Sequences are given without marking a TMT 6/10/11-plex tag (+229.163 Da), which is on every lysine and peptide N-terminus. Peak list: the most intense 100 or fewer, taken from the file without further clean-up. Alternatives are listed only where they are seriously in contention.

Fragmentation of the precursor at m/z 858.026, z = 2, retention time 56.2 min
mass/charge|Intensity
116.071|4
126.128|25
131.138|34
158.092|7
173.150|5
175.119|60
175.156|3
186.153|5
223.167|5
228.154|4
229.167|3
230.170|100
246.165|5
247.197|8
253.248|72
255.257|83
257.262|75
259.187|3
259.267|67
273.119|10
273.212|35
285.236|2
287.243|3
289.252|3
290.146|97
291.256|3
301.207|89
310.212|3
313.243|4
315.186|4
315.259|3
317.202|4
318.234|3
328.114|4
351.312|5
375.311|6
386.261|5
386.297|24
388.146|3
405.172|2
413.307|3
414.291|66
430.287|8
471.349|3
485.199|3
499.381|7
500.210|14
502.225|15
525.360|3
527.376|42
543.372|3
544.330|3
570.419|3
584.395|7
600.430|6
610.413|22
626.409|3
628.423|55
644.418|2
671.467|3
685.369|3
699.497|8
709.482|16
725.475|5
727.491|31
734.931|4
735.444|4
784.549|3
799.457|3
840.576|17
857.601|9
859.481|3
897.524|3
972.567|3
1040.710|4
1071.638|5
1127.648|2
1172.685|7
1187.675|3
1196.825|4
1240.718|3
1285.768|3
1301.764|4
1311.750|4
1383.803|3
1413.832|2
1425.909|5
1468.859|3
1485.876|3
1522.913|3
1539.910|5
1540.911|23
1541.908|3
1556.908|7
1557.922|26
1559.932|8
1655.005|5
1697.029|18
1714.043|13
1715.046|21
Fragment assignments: none made
Proposed sequence: no reliable match

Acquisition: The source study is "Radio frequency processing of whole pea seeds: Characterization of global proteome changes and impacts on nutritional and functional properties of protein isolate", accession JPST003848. Sample species: Lathyrus oleraceus subsp. oleraceus. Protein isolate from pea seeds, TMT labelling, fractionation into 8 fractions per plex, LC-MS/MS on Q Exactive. Recorded for this sample: material: seed protein isolate. Protein cleavage by trypsin. The spectra were recorded on Q Exactive.